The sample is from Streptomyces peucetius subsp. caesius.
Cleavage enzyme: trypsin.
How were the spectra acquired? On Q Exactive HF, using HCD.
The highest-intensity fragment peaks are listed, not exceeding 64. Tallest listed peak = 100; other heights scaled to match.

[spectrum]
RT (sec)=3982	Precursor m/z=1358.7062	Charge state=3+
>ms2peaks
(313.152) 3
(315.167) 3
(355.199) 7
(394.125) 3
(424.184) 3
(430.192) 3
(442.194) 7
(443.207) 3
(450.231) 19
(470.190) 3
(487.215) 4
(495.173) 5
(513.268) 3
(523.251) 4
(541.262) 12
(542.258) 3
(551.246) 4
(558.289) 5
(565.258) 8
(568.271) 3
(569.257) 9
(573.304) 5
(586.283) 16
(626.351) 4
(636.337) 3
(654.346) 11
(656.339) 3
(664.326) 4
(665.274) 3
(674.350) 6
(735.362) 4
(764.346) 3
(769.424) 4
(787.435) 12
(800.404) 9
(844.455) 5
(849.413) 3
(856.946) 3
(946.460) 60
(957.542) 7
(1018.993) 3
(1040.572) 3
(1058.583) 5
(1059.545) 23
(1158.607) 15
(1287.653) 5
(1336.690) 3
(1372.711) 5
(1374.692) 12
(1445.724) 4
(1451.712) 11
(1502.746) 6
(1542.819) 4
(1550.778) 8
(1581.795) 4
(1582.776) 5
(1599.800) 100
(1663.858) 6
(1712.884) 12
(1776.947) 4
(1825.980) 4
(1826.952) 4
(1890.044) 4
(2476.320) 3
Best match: TNVDGVPEKFATLGLTYDDVLLLPGASEVLPNAVDTSSR, probability 0.99
Mods: none
Matched intensity: 77%
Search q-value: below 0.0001
Protein match: Inosine-5'-monophosphate dehydrogenase (guaB, A0ABY6IA49)
Protein positions: 2-40
Species: Streptomyces peucetius
Precursor neutral mass: 4073.097 Da
Residues whose order the peaks leave open: T1-V3, P7-L13, G14-L15, T16-D19, V20-L21, T36-R39
Peaks accounted for:
y4 450.231
y5 565.258
y6 664.326
y7 735.362
y8 849.413
y9 946.460
y10 1059.545
y11 1158.607
y12 1287.653
y13 1374.692
y14 1445.724
y15 1502.746
y16 1599.800
y16(2+) 800.404
y17 1712.884
y17(2+) 856.946
y18 1825.980
b3 315.167
b4 430.192
b5 487.215
b6 586.283
b13 1372.711
b15 1542.819
b19(2+) 1018.993
y16-H2O 1581.795
y16-NH3 1582.776
b5-NH3 470.190
b6-H2O 568.271
b6-NH3 569.257
a6 558.289
internal-PGAS 313.152
internal-PEK 355.199
internal-YDD 394.125
internal-PGASE 442.194
internal-TYDD 495.173
internal-PGASEV 541.262
internal-PEKFA 573.304
internal-PEKFAT 674.350